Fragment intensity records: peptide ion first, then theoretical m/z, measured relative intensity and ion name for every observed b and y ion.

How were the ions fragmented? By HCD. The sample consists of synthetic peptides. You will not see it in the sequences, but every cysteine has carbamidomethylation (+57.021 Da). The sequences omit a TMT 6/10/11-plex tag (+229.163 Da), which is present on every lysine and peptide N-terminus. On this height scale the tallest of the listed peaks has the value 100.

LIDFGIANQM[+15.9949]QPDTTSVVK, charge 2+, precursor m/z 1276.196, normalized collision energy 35
343.2543/46 [b1]; 376.2757/75 [y1]; 456.3383/31 [b2]; 475.3441/39 [y2]; 571.3653/100 [b3]; 574.4125/16 [y3]
661.4446/27 [y4]; 718.4337/27 [b4]; 762.4922/18 [y5]; 775.4551/55 [b5]; 863.5400/44 [y6]; 888.5392/57 [b6]
959.5764/41 [b7]; 978.5669/5 [y7]; 1073.6193/35 [b8]; 1075.6196/98 [y8]; 1201.6779/35 [b9]; 1203.6782/16 [y9]
1348.7133/8 [b10]; 1350.7136/5 [y10]; 1476.7719/14 [b11]; 1592.8152/5 [y12]; 1663.8523/7 [y13]; 1688.8516/4 [b13]
1833.9578/2 [y15]; 1981.0262/3 [y16]

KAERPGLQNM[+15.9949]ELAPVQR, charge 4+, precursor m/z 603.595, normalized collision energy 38
175.1190/39 [y1]; 250.1530/25 [y4^2+]; 285.6715/4 [y5^2+]; 294.2177/4 [b1^2+]; 303.1775/9 [y2]; 315.2078/1 [b4^3+]
329.7362/1 [b2^2+]; 342.2136/3 [y6^2+]; 394.2575/4 [b3^2+]; 402.2459/11 [y3]; 404.2606/3 [b7^3+]; 446.9468/19 [b8^3+]
472.3081/5 [b4^2+]; 484.9611/50 [b9^3+]; 499.2987/100 [y4]; 533.9729/20 [b10^3+]; 549.3452/3 [b6^2+]; 570.3358/78 [y5]
576.9871/37 [b11^3+]; 605.8873/9 [b7^2+]; 614.6818/7 [b12^3+]; 638.3608/4 [b13^3+]; 669.9165/15 [b8^2+]; 683.4199/42 [y6]
726.9380/32 [b9^2+]; 746.4207/5 [b16^3+]; 800.4557/3 [b10^2+]; 812.4625/19 [y7]; 864.9770/12 [b11^2+]; 921.5190/3 [b12^2+]
957.0376/2 [b13^2+]; 959.4979/2 [y8]

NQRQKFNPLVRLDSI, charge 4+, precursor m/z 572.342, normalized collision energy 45
132.1019/27 [y1]; 219.1339/21 [y2]; 314.6901/19 [b3^2+]; 344.2131/30 [b1]; 371.9013/8 [b5^3+]; 420.9241/20 [b6^3+]
458.9384/100 [b7^3+]; 472.2717/30 [b2]; 491.2893/51 [b8^3+]; 528.9840/61 [b9^3+]; 557.3483/11 [b5^2+]; 562.0068/25 [b10^3+]
587.3350/7 [y10^2+]; 603.3461/16 [y5]; 614.0405/12 [b11^3+]; 628.3728/12 [b3]; 630.8825/16 [b6^2+]; 687.9039/30 [b7^2+]
702.4145/45 [y6]; 736.4304/11 [b8^2+]; 756.4314/18 [b4]; 765.9639/8 [y11^2+]; 792.9724/10 [b9^2+]; 815.4985/17 [y7]
912.5513/56 [y8]; 1026.5942/8 [y9]

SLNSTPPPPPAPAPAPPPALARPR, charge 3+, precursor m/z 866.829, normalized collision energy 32
175.1190/2 [y1]; 272.1717/7 [y2]; 317.2022/7 [b1]; 390.7456/4 [y7^2+]; 430.2863/7 [b2]; 439.2720/20 [y8^2+]
487.7983/91 [y9^2+]; 523.3169/4 [y10^2+]; 544.3292/11 [b3]; 571.8433/43 [y11^2+]; 607.3618/4 [y12^2+]; 631.3613/17 [b4]
655.8882/52 [y13^2+]; 732.4089/100 [b5]; 739.9332/4 [y15^2+]; 780.4839/9 [y7]; 788.4595/20 [y16^2+]; 829.4617/7 [b6]
836.9859/30 [y17^2+]; 877.5366/15 [y8]; 885.5123/17 [y18^2+]; 926.5145/9 [b7]; 934.0387/37 [y19^2+]; 974.5894/33 [y9]
984.5625/2 [y20^2+]; 1023.5672/4 [b8]; 1028.0785/2 [y21^2+]; 1045.6265/4 [y10]; 1085.1000/4 [y22^2+]; 1141.6421/2 [y23^2+]
1142.6793/30 [y11]; 1213.7164/7 [y12]; 1288.7098/11 [b11]; 1310.7692/20 [y13]; 1381.8063/4 [y14]; 1456.7998/2 [b13]
1478.8590/11 [y15]; 1575.9119/9 [y16]; 1672.9646/2 [y17]

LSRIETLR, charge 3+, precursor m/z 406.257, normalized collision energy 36
175.1190/100 [y1]; 288.2030/16 [y2]; 293.6974/34 [b3^2+]; 343.2543/37 [b1]; 350.2394/6 [b4^2+]; 389.2507/53 [y3]
394.2429/3 [y6^2+]; 414.7607/49 [b5^2+]; 430.2863/24 [b2]; 437.7589/23 [y7^2+]; 465.2845/36 [b6^2+]; 518.2933/65 [y4]
521.8265/22 [b7^2+]; 631.3774/39 [y5]; 828.5141/2 [b5]; 929.5618/3 [b6]

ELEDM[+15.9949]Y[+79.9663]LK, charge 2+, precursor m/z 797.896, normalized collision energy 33
359.2128/59 [b1]; 376.2757/49 [y1]; 472.2969/34 [b2]; 489.3598/15 [y2]; 601.3395/38 [b3]; 716.3664/100 [b4]
732.3895/13 [y3]; 863.4018/7 [b5]; 879.4249/27 [y4]; 994.4518/12 [y5]; 1106.4315/7 [b6]; 1123.4944/6 [y6]
1219.5155/10 [b7]; 1236.5785/12 [y7]

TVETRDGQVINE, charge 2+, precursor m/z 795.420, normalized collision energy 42
148.0604/7 [y1]; 262.1034/25 [y2]; 331.2179/52 [b1]; 430.2863/40 [b2]; 466.2560/25 [b6^2+]; 494.7667/9 [b7^2+]
558.7960/62 [b8^2+]; 559.3289/100 [b3]; 608.3302/31 [b9^2+]; 660.3766/41 [b4]; 664.8722/12 [b10^2+]; 721.8937/17 [b11^2+]
816.4777/5 [b5]; 931.5046/13 [b6]; 988.5261/29 [b7]; 1031.5116/69 [y9]; 1116.5847/25 [b8]; 1160.5542/10 [y10]
1215.6531/17 [b9]; 1259.6227/26 [y11]